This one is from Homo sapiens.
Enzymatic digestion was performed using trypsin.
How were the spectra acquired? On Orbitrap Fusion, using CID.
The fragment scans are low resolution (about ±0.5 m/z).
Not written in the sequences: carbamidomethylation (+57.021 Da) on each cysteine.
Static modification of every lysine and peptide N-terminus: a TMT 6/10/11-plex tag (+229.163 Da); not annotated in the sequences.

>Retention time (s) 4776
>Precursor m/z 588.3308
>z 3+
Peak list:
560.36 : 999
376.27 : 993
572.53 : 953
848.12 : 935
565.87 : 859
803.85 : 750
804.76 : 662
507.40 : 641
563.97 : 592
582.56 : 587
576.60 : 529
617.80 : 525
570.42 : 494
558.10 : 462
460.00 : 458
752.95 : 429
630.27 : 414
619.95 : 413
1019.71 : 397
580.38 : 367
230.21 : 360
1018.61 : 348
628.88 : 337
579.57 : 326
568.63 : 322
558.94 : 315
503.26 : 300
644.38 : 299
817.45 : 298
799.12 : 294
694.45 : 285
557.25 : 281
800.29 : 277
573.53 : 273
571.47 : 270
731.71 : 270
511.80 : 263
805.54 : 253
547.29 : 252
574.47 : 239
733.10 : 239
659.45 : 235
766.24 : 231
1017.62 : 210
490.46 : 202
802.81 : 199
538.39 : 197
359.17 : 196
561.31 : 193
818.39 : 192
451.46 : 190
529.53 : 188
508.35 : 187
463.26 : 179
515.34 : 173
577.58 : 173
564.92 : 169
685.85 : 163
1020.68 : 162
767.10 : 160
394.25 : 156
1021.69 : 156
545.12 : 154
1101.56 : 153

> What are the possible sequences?
- LVVESSTSSHMK, near certain

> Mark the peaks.
b9^2 = 560.36 | y1 = 376.27 | y2 = 507.40 | precursor-H2O^3 = 582.56 | y6^2 = 460.00 | b10^2 = 628.88 | y3 = 644.38 | b11^2 = 694.45 | y8^2 = 547.29 | y8-H2O^2 = 538.39 | y2 iso1 = 508.35 | b9-H2O = 1101.56

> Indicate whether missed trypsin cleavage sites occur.
The peptide contains none.

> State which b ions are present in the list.
b9, b10 and b11.

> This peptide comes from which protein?
Rapamycin-insensitive companion of mTOR (RICTOR, Q6R327), residues 1203 to 1214.

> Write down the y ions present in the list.
y1, y2, y3, y6 and y8.